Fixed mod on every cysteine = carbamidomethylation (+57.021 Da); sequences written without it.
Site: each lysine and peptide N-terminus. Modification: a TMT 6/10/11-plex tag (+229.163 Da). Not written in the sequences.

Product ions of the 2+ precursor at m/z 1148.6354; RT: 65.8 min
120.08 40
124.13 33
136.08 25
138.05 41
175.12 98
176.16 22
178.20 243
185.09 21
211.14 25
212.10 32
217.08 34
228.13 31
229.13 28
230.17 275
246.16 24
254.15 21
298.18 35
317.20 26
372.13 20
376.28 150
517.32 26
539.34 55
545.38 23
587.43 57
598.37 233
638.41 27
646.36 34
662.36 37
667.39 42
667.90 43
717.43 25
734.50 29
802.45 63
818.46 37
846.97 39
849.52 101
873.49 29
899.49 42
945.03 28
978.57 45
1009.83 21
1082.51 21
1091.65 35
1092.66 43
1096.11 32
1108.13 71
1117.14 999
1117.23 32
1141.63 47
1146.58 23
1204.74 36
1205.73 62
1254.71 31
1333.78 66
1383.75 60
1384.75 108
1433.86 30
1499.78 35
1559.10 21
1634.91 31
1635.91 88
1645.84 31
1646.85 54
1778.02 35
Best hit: KFDEILEVSDGIM[Oxidation]VAR
Reliability: 0.90
Could also be: n/a
Molecular formula: C96[13C]8H172N22[15N]2O31S
Calculated mass: 2295.2550 Da
Precursor error: +0.5 ppm
Intensity explained: 34%
Bond coverage: 10 of 15
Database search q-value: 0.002
From protein: Pyruvate kinase (Pklr, G3X925)
Location: 322-337
Precursor neutral mass: 2295.256 Da
Order taken from the database: V8-D10, G11-V14
Fragment matches:
120.08 immonium F
175.12 y1
229.13 y2-NH3
230.17 tag ion
246.16 y2
587.43 b1
598.37 y6-CH4SO
662.36 y6
734.50 b2
849.52 b3
899.49 y9-CH4SO
978.57 b4
1091.65 b5
1092.66 b5 13C
1141.63 y11-CH4SO
1204.74 b6
1254.71 y12-CH4SO
1333.78 b7
1383.75 y13-CH4SO
1634.91 b10
1645.84 y15-CH4SO
1646.85 y15-CH4SO 13C

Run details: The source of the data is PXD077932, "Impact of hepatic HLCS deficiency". In terms of species, the sample is from Mus musculus. Sample details: run type: fraction series; material: liver; genotype: Hlcs floxed; time: 24 h fasted; tmt mix: eGFP-injected control and iCre-injected Hlcs liver knockout; fraction: 4. The digesting enzyme was trypsin. MS/MS on Orbitrap Fusion Lumos, fragmentation by HCD.